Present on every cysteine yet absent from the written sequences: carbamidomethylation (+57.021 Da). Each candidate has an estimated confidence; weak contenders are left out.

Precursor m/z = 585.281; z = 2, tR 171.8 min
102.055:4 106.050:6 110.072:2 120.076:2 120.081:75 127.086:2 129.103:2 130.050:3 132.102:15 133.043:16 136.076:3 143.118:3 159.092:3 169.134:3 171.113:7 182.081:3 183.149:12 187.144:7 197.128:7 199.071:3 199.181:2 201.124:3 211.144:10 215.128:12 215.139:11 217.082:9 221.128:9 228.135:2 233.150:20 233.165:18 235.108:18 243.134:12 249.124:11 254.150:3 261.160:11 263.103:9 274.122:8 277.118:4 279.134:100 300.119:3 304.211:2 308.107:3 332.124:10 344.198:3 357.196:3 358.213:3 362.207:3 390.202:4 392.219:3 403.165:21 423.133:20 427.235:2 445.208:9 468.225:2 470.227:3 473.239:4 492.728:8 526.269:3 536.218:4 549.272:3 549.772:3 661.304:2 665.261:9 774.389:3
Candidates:
- DFCLEILPY (near certain)
PTMs: only the fixed ones; Molecular formula: C55H80N10O16S; Intensity explained: 58%; Taxon: Homo sapiens; Termini: one end was not made by the enzyme; Residues whose order the peaks leave open: D1-F2
Peak assignments: [(102.055, "Imm-E"), (120.081, "Imm-F"), (133.043, "Imm-C(cam)"), (136.076, "Imm-Y"), (182.081, "y1"), (183.149, "int LP-CO"), (211.144, "int LP"), (215.139, "int LE-CO"), (235.108, "a2"), (243.134, "int LE"), (263.103, "b2"), (274.122, "int CL"), (279.134, "y2"), (308.107, "int FC"), (392.219, "y3"), (403.165, "int CLE"), (423.133, "b3"), (536.218, "b4"), (665.261, "b5")]

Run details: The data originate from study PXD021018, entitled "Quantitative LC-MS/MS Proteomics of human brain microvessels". The sample comes from Homo sapiens. Conditions of this sample: material: brain microvessels; extract: tryptic peptides (FASP). The protease here was trypsin. Acquisition: HCD on Q Exactive HF.